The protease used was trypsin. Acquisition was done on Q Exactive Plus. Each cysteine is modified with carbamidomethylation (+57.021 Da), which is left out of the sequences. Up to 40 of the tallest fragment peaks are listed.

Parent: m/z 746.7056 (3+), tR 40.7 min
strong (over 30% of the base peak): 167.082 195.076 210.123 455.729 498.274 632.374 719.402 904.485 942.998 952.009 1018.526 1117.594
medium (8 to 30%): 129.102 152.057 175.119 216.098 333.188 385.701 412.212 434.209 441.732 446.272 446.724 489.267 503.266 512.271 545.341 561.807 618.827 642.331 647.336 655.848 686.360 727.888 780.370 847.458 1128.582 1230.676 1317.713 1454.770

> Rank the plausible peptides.
AS[Phospho]PPITHHSIVNGQSSVLSAR (95%)

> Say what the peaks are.
- 175.119: y1
- 333.188: y3
- 446.272: y4
- 545.341: y5
- 632.374: y6
- 719.402: y7
- 847.458: y8
- 904.485: y9
- 1018.526: y10
- 1117.594: y11
- 1230.676: y12
- 1317.713: y13
- 1454.770: y14
- 727.888: y14++
- 952.009: y18++
- 942.998: y18-H2O++
- 686.360: b7-H3PO4
- 412.212: b8-H3PO4++
- 455.729: b9-H3PO4++
- 512.271: b10-H3PO4++
- 561.807: b11-H3PO4++
- 618.827: b12-H3PO4++
- 647.336: b13-H3PO4++
- 216.098: QS internal

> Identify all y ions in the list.
y1, y3, y4, y5, y6, y7, y8, y9, y10, y11, y12, y13, y14 and y18.

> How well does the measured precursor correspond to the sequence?
The calculated value is m/z 746.7057, and the resulting error is -0.2 ppm.